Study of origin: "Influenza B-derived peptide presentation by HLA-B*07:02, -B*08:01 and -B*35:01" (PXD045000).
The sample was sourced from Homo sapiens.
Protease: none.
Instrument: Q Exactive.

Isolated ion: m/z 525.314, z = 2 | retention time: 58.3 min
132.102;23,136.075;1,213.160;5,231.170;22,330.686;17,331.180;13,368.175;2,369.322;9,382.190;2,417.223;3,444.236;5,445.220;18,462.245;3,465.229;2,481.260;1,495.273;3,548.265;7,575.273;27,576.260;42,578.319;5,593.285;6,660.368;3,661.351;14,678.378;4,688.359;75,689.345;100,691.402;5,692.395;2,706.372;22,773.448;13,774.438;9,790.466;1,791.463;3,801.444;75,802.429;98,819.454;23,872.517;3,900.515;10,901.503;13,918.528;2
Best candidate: QPVHMILVL
Reliability: high, 99%
Could also be: none
PTMs: none
Monoisotopic mass: 1048.6103 Da
Intensity explained: 85%
Bonds covered: 5 of 8
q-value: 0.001
Organism: Homo sapiens
Precursor neutral mass: 1048.613 Da
Explained peaks: y1+ = 132.10 | y2-H2O+ = 213.16 | y2+ = 231.17 | internal-VHM = 368.18 | internal-HMI = 382.19 | b4-H2O+ = 444.24 | b4-NH3+ = 445.22 | b4+ = 462.25 | internal-PVHM = 465.23 | internal-VHMI = 481.26 | internal-HMIL = 495.27 | b5-H2O+ = 575.27 | b5-NH3+ = 576.26 | b5+ = 593.29 | a6+ = 678.38 | b6-H2O+ = 688.36 | b6-NH3+ = 689.35 | b6+ = 706.37 | a7+ = 791.46 | b7-H2O+ = 801.44 | b7-NH3+ = 802.43 | b7+ = 819.45 | b8-H2O+ = 900.52 | b8-NH3+ = 901.50 | b8+ = 918.53